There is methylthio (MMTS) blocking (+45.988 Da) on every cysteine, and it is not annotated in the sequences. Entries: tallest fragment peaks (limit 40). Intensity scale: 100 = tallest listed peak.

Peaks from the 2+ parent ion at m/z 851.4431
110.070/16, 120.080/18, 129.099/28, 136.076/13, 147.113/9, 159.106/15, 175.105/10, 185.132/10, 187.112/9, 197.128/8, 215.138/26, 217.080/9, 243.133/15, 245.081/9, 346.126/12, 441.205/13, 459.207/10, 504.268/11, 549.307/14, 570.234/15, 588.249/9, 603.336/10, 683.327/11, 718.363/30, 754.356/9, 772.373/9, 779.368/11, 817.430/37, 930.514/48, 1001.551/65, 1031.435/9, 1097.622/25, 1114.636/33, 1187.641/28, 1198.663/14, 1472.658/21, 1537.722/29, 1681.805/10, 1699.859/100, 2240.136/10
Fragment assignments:
1001.551	y9
930.514	y8
817.430	y7
1114.636	y10
718.363	y6
215.138	a2
570.234	b5-H2O
243.133	b2
549.307	y10-NH3²⁺
346.126	internal TDE
504.268	y4
683.327	b6-H2O
603.336	y5
459.207	b4
147.113	y1
754.356	b7-H2O
772.373	b7
588.249	b5
217.080	internal TD
Suggested sequence: ELTDELALVDVIEDK
ID confidence: 99%
Other contenders: -
Modified residues: none | Elemental formula: C74H124N16O29 | Calculated monoisotopic mass: 1700.8720 Da | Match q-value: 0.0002 | Residues the ladder does not order: E1-L2, T3-D4, I12-D14

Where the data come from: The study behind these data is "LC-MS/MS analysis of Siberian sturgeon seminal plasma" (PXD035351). The specimen is from Acipenser baerii. Sample conditions: material: seminal plasma; treatment: LH-RH injection. Enzyme: trypsin. Acquisition instrument: Orbitrap Exploris 480.